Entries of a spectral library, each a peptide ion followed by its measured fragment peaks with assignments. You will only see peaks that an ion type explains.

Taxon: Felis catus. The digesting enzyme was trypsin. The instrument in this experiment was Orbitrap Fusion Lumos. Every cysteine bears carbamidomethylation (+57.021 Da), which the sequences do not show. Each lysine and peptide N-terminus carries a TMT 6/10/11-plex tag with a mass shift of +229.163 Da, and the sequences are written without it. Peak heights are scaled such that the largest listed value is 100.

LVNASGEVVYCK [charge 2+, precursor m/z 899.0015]
    mass 136.075 | rel 29 | label immonium Y
    mass 230.169 | rel 100 | label intact tag
    mass 315.258 | rel 23 | label a1
    mass 343.253 | rel 48 | label b1
    mass 376.274 | rel 77 | label y1
    mass 414.327 | rel 11 | label a2
    mass 442.322 | rel 27 | label b2
    mass 536.305 | rel 27 | label y2
    mass 556.363 | rel 27 | label b3
    mass 627.399 | rel 17 | label b4
    mass 699.368 | rel 38 | label y3
    mass 714.434 | rel 15 | label b5
    mass 798.434 | rel 22 | label y4
    mass 889.984 | rel 33 | label precursor-H2O^2
    mass 981.544 | rel 7 | label b8-H2O
    mass 982.532 | rel 9 | label b8-NH3
    mass 999.561 | rel 26 | label b8
    mass 1083.565 | rel 15 | label y7
    mass 1098.631 | rel 23 | label b9
    mass 1170.598 | rel 25 | label y8
    mass 1241.638 | rel 12 | label y9
    mass 1261.697 | rel 12 | label b10
    mass 1355.675 | rel 24 | label y10
    mass 1454.743 | rel 21 | label y11
Match confidence: firm, 99%

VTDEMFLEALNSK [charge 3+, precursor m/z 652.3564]
    mass 102.054 | rel 10 | label immonium E
    mass 104.052 | rel 17 | label immonium M
    mass 120.080 | rel 70 | label immonium F
    mass 201.086 | rel 9 | label internal EA
    mass 230.169 | rel 49 | label intact tag
    mass 243.133 | rel 8 | label internal LE
    mass 376.275 | rel 98 | label y1
    mass 436.756 | rel 11 | label y6-H2O^2
    mass 445.764 | rel 9 | label y6^2
    mass 463.306 | rel 39 | label y2
    mass 545.312 | rel 13 | label b3
    mass 560.320 | rel 25 | label y3-NH3
    mass 577.349 | rel 59 | label y3
    mass 673.403 | rel 13 | label y4-NH3
    mass 674.353 | rel 40 | label b4
    mass 744.445 | rel 11 | label y5-NH3
    mass 761.471 | rel 19 | label y5
    mass 805.394 | rel 90 | label b5
    mass 872.505 | rel 15 | label y6-H2O
    mass 890.513 | rel 33 | label y6
    mass 924.466 | rel 12 | label a6
    mass 952.461 | rel 100 | label b6
    mass 1065.546 | rel 19 | label b7
    mass 1194.593 | rel 11 | label b8
Match confidence: firm, 99%